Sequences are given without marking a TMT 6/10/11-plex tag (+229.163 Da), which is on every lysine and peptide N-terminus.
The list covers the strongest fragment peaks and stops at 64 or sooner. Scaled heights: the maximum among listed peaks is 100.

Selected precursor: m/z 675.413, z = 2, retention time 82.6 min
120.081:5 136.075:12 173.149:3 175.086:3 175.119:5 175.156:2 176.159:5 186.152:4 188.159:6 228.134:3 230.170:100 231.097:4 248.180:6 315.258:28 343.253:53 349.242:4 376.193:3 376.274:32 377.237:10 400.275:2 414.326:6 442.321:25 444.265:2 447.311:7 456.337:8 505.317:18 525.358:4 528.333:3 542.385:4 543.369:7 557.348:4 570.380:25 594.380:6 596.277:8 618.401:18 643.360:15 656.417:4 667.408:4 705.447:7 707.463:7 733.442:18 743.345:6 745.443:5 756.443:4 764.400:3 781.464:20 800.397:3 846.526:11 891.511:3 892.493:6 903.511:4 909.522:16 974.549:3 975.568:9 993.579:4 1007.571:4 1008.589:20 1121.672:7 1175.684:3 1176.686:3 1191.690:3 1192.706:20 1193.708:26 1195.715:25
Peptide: LGQDLFAK
Assignment confidence: 99%
PTMs: only the fixed ones; Intensity explained: 39%; Bond coverage: 7 of 7; Observed mass: 1348.811 Da
Peak annotations: 120.081 [imm. F]; 230.170 [cleaved tag]; 315.258 [a1]; 343.253 [b1]; 376.274 [y1]; 400.275 [b2]; 447.311 [y2]; 528.333 [b3]; 594.380 [y3]; 643.360 [b4]; 707.463 [y4]; 756.443 [b5]; 903.511 [b6]; 974.549 [b7]; 1007.571 [y7]
Likely interfering peptide: LVQYLEK (2+, m/z 675.92): 442.321 [b2]; 505.317 [y2]; 570.380 [b3]; 618.401 [y3]; 733.442 [b4]; 781.464 [y4]; 846.526 [b5]; 909.522 [y5]; 975.568 [b6]; 1008.589 [y6]

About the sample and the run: Species: Drosophila melanogaster. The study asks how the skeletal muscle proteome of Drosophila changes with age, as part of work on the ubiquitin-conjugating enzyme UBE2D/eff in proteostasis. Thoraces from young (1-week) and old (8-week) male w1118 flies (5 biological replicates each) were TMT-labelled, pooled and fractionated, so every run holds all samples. Sample details: run type: fraction series; strain: w1118; material: thorax (skeletal muscle), male; mixed conditions: age 1 week and 8 weeks; fraction: 5. The protease used was trypsin. Data were collected with HCD fragmentation on Orbitrap Fusion.